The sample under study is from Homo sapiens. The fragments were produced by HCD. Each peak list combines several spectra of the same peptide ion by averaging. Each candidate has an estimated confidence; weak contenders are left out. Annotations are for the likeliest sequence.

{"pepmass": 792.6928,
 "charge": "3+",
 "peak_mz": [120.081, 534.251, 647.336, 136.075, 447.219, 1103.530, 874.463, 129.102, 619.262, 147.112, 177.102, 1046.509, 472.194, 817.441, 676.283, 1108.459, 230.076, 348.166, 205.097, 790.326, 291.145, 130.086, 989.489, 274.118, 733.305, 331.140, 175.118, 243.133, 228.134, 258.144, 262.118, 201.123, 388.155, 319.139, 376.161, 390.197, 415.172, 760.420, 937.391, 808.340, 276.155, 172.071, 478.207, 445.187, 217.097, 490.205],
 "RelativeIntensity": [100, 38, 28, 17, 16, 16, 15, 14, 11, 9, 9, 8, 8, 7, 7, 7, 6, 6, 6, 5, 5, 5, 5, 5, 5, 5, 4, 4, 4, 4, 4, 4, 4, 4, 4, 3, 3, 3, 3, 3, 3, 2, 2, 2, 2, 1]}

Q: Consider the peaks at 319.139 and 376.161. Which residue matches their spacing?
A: Measured gap 57.022 versus residue mass 57.021: a match to glycine (G).

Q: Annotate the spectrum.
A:
120.08	imm F
129.10	y1-18
130.09	y1-17
147.11	y1
172.07	int(GN)
177.10	int(GF-28)
201.12	int(LS)
205.10	int(GF)
228.13	int(GGL)
230.08	int(GGD)
258.14	y2-18
262.12	b3
276.16	y2
291.15	a4
319.14	b4
348.17	a5
376.16	b5
390.20	y3
415.17	b6-18
447.22	y4
472.19	b7-18
490.21	b7
534.25	y5
619.26	b8-18
647.34	y6
676.28	b9-18
733.31	b10-18
760.42	y7
790.33	b11-18
808.34	b11
817.44	y8
874.46	y9
937.39	b12-18
989.49	y10
1046.51	y11
1103.53	y12
1108.46	b15-18

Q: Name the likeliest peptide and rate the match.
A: GGFGGGGFGGGFGGGFGGDGGLLSGNEK - high

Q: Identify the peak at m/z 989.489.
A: It is y10 at m/z 989.489: the last 10 residues (DGGLLSGNEK), charge 1+.

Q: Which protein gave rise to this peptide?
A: Keratin, type I cytoskeletal 10 (KRT10, P13645), residues 120 to 147.

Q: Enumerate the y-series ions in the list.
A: y1, y2, y3, y4, y5, y6, y7, y8, y9, y10, y11 and y12.